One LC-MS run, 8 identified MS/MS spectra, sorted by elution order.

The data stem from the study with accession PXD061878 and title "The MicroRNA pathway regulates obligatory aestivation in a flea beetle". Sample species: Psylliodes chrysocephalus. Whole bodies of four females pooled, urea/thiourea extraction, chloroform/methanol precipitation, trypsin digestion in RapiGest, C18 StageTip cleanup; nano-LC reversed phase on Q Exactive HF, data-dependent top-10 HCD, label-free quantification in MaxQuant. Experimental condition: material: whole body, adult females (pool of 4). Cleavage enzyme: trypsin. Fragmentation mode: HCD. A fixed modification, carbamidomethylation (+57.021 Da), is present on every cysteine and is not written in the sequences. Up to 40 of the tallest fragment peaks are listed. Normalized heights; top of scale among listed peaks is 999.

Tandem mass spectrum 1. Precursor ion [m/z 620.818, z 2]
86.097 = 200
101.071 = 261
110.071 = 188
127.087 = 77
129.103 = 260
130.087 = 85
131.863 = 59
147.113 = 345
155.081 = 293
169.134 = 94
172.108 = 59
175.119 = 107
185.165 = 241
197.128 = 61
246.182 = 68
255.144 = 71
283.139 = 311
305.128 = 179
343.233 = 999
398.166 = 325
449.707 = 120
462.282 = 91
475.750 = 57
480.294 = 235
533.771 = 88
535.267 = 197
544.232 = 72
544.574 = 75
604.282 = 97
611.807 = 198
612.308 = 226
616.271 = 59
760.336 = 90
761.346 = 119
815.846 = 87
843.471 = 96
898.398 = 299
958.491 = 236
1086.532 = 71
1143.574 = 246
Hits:
#1 PGQDTYVHPVK: 99%
Mods: none
Formula: C56H85N15O17
Monoisotopic mass: 1239.6248 Da
Annotated peaks:
101.071	immonium Q
110.071	immonium H
127.087	a2
129.103	y1-H2O
130.087	y1-NH3
147.113	y1
155.081	b2
169.134	int(PV-CO)
197.128	int(PV)
246.182	y2
255.144	a3
283.139	b3
343.233	y3
398.166	b4
449.707	b8++
462.282	y4-H2O
480.294	y4
535.267	y9-NH3++
611.807	parent-H2O++
612.308	parent-NH3++
761.346	b7
843.471	y7
898.398	b8
958.491	y8
1143.574	y10

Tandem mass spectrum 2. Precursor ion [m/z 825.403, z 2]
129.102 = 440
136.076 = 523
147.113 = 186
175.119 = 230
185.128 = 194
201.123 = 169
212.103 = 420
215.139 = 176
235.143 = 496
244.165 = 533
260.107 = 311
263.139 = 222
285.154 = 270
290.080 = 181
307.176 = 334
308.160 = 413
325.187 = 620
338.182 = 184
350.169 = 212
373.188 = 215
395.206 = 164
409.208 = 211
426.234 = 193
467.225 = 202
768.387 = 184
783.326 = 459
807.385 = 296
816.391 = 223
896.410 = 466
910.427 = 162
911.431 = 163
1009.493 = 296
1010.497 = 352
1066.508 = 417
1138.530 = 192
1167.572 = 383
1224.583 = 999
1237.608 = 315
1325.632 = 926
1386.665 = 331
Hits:
#1 NPLTGTGLISNDEYR: 90%
Mods: none
Formula: C70H112N20O26
Monoisotopic mass: 1648.8057 Da
Annotated peaks:
136.076	immonium Y
175.119	y1
201.123	int(IS)
212.103	b2
215.139	int(LT)
307.176	b3-H2O
308.160	b3-NH3
325.187	b3
338.182	y2
409.208	b4-NH3
426.234	b4
467.225	y3
768.387	y14++
783.326	y6
896.410	y7
1009.493	y8
1010.497	y8 13C
1066.508	y9
1167.572	y10
1224.583	y11
1325.632	y12

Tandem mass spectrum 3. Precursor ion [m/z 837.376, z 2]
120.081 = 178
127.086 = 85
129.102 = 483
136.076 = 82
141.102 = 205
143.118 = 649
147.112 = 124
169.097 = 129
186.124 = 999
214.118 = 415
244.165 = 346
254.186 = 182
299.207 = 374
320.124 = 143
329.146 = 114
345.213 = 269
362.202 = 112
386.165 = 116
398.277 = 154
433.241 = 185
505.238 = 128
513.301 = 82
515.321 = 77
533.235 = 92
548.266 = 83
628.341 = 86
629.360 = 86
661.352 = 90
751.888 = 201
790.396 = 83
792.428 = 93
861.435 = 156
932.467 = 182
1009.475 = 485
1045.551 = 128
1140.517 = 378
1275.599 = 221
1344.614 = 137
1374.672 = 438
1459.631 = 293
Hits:
#1 NVDGFMGCYNGLTPK via the M+1 peak: 99%
Mods: only the fixed ones
Formula: C72H109N19O23S2
Monoisotopic mass: 1671.7385 Da
Annotated peaks:
120.081	immonium F
129.102	y1-H2O
136.076	immonium Y
147.112	y1
186.124	a2
214.118	b2
244.165	y2
320.124	int(DGF)
329.146	b3
345.213	y3
386.165	b4
505.238	y9++
515.321	y5
533.235	b5
629.360	y6
792.428	y7
1009.475	y9
1140.517	y10
1344.614	y12
1459.631	y13

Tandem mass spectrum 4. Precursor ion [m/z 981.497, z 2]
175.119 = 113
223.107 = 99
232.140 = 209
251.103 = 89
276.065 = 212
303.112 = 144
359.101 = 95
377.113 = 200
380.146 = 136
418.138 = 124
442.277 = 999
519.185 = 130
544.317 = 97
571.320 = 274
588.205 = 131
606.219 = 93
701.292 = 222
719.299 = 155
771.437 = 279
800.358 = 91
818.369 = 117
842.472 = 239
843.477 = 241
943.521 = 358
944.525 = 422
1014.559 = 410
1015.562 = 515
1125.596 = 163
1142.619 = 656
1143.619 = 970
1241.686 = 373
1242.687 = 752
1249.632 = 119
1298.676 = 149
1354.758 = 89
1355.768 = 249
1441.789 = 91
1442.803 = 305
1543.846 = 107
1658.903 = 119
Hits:
#1 AACDTSLVQATASLEPIGR via the M+2 peak: 99%
Mods: only the fixed ones
Formula: C81H138N24O30S
Monoisotopic mass: 1958.9731 Da
Annotated peaks:
175.119	y1
232.140	y2
276.065	int(CD)
303.112	b3
359.101	int(CDT-H2O)
377.113	int(CDT)
418.138	b4
442.277	y4
519.185	b5
571.320	y5
588.205	b6-H2O
606.219	b6
701.292	b7-H2O
719.299	b7
771.437	y7
800.358	b8-H2O
818.369	b8
842.472	y8
843.477	y8 13C
943.521	y9
944.525	y9 13C
1014.559	y10
1015.562	y10 13C
1125.596	y11-NH3
1142.619	y11
1143.619	y11 13C
1241.686	y12
1242.687	y12 13C
1354.758	y13
1355.768	y13 13C
1441.789	y14
1442.803	y14 13C

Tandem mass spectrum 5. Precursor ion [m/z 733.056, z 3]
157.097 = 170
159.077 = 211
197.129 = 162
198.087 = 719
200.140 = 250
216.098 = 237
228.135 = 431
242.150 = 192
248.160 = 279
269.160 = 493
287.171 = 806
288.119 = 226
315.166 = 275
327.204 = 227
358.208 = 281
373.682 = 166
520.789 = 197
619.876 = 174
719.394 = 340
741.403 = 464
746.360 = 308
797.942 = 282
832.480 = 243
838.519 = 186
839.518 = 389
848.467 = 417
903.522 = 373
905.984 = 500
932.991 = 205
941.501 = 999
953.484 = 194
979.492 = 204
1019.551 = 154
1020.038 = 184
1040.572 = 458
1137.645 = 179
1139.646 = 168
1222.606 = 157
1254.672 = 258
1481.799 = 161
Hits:
#1 GTGVADTINLDVHAITELQTK via the M+1 peak: 99%
Mods: none
Formula: C94H158N26O34
Monoisotopic mass: 2195.1434 Da
Annotated peaks:
157.097	int(GV)
159.077	b2
198.087	b3-H2O
200.140	int(IN-CO)
216.098	b3
228.135	int(IN)
242.150	int(LQ)
248.160	y2
287.171	a4
288.119	int(ADT)
315.166	b4
358.208	y3-H2O
520.789	y9++
719.394	y6
741.403	y13++
797.942	y14++
832.480	y7
848.467	y15++
903.522	y8
905.984	y16++
932.991	y17-NH3++
941.501	y17++
1019.551	y19++
1040.572	y9
1139.646	y10
1254.672	y11
1481.799	y13

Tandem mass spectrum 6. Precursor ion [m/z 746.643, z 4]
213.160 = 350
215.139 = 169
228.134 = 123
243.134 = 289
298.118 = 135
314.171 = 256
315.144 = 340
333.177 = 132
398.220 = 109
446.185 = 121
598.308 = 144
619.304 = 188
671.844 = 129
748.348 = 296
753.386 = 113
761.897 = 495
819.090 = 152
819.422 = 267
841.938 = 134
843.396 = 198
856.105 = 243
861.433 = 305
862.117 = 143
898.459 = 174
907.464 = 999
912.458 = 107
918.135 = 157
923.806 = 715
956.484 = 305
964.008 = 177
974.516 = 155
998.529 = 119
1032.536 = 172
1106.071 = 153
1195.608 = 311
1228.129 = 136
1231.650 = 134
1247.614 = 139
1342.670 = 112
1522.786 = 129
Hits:
#1 VIWQMLFHIPGHPGHGSLLLENTAGEK via the M+2 peak: 98%
Mods: none
Formula: C137H209N37O36S
Monoisotopic mass: 2980.5382 Da
Annotated peaks:
213.160	b2
215.139	int(LE-CO)
243.134	int(LE)
315.144	int(WQ)
333.177	y3
398.220	int(LFH)
446.185	int(WQM)
619.304	y6
748.348	y7
753.386	y15-NH3++
761.897	y15++
819.090	y23+++
819.422	y23+++ 13C
861.433	y8
898.459	y18-H2O++
907.464	y18++
923.806	y25+++
964.008	y19++
974.516	y9
1032.536	y20++
1106.071	y21++
1228.129	y23++
1231.650	y12
1522.786	y15

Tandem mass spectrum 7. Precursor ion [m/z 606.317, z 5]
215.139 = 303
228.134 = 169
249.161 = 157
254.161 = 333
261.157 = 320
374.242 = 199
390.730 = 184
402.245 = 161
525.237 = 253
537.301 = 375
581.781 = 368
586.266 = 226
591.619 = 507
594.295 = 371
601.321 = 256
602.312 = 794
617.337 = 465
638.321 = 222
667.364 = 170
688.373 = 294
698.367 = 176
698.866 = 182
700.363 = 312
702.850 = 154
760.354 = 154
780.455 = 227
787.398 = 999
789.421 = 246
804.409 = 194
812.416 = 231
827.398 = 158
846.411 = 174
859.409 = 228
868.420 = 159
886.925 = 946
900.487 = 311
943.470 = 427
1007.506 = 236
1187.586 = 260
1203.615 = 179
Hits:
#1 RPHLYLYEDPMKNDIQLLSYYINK via the M+1 peak: 99%
Mods: none
Formula: C140H212N34O39S
Monoisotopic mass: 3025.5372 Da
Annotated peaks:
228.134	int(IN)
254.161	b2
261.157	y2
374.242	y3
390.730	b6++
537.301	y4
586.266	int(PMKND)
591.619	b14+++
594.295	b9++
667.364	b5
700.363	y5
780.455	b6
787.398	y6
886.925	b14++
900.487	y7
943.470	b15++
1007.506	b16++
1187.586	b9

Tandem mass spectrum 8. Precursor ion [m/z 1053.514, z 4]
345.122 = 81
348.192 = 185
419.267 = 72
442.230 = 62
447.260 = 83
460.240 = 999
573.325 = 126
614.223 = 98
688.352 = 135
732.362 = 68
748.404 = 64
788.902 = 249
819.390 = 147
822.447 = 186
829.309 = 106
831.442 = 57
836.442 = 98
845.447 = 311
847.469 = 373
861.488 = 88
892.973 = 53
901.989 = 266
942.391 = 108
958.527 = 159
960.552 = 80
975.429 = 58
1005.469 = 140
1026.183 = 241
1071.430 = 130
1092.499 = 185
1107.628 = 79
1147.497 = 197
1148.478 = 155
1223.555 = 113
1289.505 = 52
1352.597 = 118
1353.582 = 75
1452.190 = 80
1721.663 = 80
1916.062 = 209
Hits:
#1 IRGPSPVDPNTIVDDLLIPCSPGDSGAIEMSWMDIPSEK via the M+2 peak: 90%
Mods: only the fixed ones
Formula: C182H290N46O62S3
Monoisotopic mass: 4208.0116 Da
Annotated peaks:
345.122	int(PCS)
442.230	y4-H2O
460.240	y4
573.325	y5
614.223	int(PCSPGD)
688.352	y6
788.902	b15++
819.390	y7
822.447	b8
836.442	b16-H2O++
845.447	b16++
892.973	b17-H2O++
901.989	b17++
958.527	b18++
975.429	y18++
1005.469	y8
1092.499	y9
1147.497	y21++
1223.555	y10
1352.597	y11
1916.062	b18